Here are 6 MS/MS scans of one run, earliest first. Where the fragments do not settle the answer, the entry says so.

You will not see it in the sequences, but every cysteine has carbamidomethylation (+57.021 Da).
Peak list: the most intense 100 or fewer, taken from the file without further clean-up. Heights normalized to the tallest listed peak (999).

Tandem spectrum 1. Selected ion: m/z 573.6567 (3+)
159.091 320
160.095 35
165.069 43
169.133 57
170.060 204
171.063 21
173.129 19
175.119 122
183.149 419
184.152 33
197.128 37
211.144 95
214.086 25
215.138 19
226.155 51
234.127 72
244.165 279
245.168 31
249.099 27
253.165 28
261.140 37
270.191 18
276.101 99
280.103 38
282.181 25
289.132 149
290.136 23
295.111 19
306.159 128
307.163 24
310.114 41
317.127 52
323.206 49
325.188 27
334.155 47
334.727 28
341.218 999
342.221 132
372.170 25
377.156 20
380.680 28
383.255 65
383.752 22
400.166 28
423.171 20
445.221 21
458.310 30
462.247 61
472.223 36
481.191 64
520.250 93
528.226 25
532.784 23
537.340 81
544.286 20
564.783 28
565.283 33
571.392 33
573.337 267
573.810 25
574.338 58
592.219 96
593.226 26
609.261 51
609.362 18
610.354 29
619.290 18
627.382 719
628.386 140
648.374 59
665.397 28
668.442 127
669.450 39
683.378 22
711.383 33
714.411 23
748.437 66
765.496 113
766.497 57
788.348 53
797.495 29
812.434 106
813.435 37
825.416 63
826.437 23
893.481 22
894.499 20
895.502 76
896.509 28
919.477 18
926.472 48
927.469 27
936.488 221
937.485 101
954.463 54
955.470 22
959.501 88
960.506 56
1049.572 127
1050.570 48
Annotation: 668.442 (y6); 175.119 (y1); 765.496 (y7); 383.255 (y7²⁺); 825.416 (b8); 766.497 (y7 13C); 954.463 (b9); 926.472 (a9); 669.450 (y6 13C); 711.383 (b7); 571.392 (y5); 458.310 (y4); 610.354 (y12-H2O²⁺); 253.165 (b2-NH3); 334.727 (y6²⁺); 927.469 (a9 13C); 955.470 (b9 13C); 270.191 (b2)
Call: LRPDASANEPPLAIVR
Confidence: 0.90

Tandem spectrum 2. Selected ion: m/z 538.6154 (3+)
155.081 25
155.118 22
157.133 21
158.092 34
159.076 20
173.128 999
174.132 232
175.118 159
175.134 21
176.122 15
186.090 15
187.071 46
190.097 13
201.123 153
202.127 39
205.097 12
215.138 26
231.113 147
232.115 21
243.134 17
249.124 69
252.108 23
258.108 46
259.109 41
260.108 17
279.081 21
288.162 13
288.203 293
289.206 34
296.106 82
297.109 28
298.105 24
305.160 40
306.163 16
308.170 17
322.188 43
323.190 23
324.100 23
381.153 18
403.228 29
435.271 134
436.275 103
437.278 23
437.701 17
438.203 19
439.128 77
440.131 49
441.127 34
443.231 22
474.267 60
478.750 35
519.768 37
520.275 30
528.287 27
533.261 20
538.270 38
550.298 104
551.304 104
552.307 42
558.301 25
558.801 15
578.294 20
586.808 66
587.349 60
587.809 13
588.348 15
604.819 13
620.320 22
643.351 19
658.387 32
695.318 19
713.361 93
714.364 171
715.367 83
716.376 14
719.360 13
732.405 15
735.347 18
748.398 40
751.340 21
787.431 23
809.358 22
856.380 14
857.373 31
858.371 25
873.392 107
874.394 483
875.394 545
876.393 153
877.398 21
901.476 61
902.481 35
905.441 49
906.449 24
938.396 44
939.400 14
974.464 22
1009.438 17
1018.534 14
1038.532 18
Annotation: 175.118 (y1); 586.808 (y11²⁺); 905.441 (y8); 187.071 (b2); 258.108 (b3); 748.398 (b9-H2O); 158.092 (y1-NH3); 558.301 (y10²⁺); 906.449 (y8 13C); 620.320 (y5); 578.294 (b7-H2O); 159.076 (a2); 643.351 (y12²⁺); 735.347 (y6); 176.122 (y1 13C); 558.801 (y10²⁺ 13C); 1018.534 (y9)
Call: ADAAIGPLGLDKEMGR
Confidence: 0.90
Probably mixed in: EFEGIHNEALADLR [z=3] - 288.203 (y2); 403.228 (y3); 474.267 (y4); 587.349 (y5); 658.387 (y6); 787.431 (y7); 901.476 (y8); 1038.532 (y9)

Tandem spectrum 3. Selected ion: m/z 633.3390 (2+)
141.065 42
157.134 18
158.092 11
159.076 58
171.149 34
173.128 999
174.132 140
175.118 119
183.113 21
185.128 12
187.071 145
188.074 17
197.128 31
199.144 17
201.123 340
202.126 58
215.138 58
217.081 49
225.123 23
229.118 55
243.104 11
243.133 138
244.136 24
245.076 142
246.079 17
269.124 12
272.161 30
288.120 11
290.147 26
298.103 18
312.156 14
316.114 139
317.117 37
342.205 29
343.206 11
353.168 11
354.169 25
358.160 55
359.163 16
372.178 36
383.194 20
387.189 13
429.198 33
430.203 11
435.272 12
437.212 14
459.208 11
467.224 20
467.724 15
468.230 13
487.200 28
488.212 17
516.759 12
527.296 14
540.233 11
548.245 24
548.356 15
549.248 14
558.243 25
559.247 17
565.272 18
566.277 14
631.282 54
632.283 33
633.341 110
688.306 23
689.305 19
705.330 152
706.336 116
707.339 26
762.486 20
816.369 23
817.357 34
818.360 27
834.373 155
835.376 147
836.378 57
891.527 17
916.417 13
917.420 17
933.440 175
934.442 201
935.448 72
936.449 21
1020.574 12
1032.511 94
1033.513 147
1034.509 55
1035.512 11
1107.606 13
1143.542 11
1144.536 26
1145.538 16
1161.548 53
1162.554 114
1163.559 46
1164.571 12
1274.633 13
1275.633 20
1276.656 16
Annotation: 175.118 (y1); 633.341 (precursor²⁺); 159.076 (b2); 141.065 (b2-H2O); 762.486 (y6); 891.527 (y7); 548.356 (y4); 1107.606 (y9); 435.272 (y3); 1020.574 (y8); 158.092 (y1-NH3)
Call: SASEETLLFLR
Confidence: 0.90

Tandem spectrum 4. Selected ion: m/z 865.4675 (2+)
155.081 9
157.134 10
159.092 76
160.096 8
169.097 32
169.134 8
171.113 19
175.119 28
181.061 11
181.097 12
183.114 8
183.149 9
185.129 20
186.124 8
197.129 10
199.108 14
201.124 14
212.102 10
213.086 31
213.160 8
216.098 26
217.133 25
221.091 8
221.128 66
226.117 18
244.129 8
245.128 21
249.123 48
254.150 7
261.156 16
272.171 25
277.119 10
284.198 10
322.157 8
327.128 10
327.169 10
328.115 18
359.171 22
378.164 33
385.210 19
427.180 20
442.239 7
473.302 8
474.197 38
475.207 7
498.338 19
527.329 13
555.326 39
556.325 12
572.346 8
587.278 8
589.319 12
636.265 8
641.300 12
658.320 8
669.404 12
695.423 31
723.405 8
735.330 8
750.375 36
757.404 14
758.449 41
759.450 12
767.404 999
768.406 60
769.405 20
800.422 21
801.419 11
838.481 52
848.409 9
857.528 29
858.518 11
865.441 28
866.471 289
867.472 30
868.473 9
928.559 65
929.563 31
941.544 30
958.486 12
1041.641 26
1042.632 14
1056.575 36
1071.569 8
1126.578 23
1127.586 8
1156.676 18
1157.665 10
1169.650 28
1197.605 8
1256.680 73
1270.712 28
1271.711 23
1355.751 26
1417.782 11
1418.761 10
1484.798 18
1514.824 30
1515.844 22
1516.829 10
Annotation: 928.559 (y9); 758.449 (y7); 555.326 (y5-NH3); 929.563 (y9 13C); 1514.824 (y14); 857.528 (y8); 1270.712 (y12); 175.119 (y1); 1041.641 (y10); 216.098 (b2); 1271.711 (y12 13C); 1156.676 (y11); 556.325 (y5-NH3 13C); 759.450 (y7 13C); 1417.782 (y13); 572.346 (y5)
Call: SQPFNDIAVSVVNALR
Confidence: 0.90

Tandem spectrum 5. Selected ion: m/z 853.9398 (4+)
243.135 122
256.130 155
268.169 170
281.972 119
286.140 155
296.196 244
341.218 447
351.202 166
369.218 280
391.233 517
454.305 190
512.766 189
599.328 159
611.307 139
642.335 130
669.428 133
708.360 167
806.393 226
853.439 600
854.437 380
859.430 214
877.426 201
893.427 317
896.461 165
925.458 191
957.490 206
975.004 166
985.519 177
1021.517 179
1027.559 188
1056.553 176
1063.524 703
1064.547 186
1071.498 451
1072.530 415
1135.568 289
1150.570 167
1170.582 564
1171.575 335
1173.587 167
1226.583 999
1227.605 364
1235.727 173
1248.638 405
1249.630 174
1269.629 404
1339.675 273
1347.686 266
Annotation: 1063.524 (y19-H2O²⁺); 1170.582 (b11); 391.233 (y3); 1071.498 (b10); 1072.530 (y19²⁺); 1248.638 (y11); 1269.629 (b12); 1171.575 (b11 13C); 1135.568 (y10); 1347.686 (y12); 296.196 (int VVP); 286.140 (int ADV)
Call: DTFGILTHADVVPVVADEWVLDDGTKLDPFK
Confidence: 0.60
Other candidates: something else, 0.40

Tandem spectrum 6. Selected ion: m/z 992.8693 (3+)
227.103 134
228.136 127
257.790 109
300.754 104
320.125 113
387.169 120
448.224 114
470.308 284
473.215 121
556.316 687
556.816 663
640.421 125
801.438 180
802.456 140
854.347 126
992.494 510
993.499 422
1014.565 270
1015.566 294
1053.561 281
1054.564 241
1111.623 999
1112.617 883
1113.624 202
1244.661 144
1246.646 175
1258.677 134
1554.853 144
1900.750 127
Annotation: 1111.623 (y10); 1112.617 (y10 13C); 556.316 (y10²⁺); 556.816 (y10²⁺ 13C); 1015.566 (y9 13C); 470.308 (y4); 1014.565 (y9); 1113.624 (y10 13C2); 1258.677 (y11); 640.421 (y6); 320.125 (int GFD)
Call: VKGFDLVLLEDDLNFFPPYNAVPVVR
Confidence: 0.60
Other candidates: something else, 0.40

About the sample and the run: The sample was obtained from Cupriavidus metallidurans CH34. Sample conditions: medium: Tris-buffered mineral salt medium with sodium gluconate. Digestion enzyme: trypsin. Spectra from Orbitrap Exploris 480, fragmentation method HCD.